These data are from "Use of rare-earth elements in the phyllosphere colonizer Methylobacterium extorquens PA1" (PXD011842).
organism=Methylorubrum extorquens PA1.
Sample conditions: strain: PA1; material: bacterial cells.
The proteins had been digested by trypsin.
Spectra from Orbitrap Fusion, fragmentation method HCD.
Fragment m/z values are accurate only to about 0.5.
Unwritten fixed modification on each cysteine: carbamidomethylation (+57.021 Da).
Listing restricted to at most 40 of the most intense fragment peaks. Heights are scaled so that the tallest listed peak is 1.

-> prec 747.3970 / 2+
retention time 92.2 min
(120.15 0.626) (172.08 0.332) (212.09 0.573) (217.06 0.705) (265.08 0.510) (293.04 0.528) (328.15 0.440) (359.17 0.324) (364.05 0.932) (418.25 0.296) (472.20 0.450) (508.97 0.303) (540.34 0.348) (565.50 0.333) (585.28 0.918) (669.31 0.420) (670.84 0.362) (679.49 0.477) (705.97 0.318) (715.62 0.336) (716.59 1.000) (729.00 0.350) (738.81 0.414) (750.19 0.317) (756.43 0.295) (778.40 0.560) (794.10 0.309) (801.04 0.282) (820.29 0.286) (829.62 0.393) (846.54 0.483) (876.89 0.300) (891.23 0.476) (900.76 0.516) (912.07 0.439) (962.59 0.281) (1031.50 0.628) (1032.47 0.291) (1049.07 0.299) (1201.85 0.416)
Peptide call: YEAVMAIMLPSLR
Match confidence: confident
Elemental formula: C67H112N16O18S2
Bond coverage: 8 of 12
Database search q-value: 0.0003
From protein: Lysine--tRNA ligase (lysS, A0A2N9AQG4)
Residues: 186-198
Observed mass: 1492.779 Da
Labelled peaks:
- 716.59: y(6)+
- 364.05: b(3)+
- 585.28: y(5)+
- 1031.50: y(9)+
- 778.40: b(7)+
- 293.04: b(2)+
- 900.76: y(8)+
- 265.08: a(2)+
- 472.20: y(4)+
- 1201.85: y(11)+
- 829.62: y(7)+
- 1032.47: y(9)+ isotope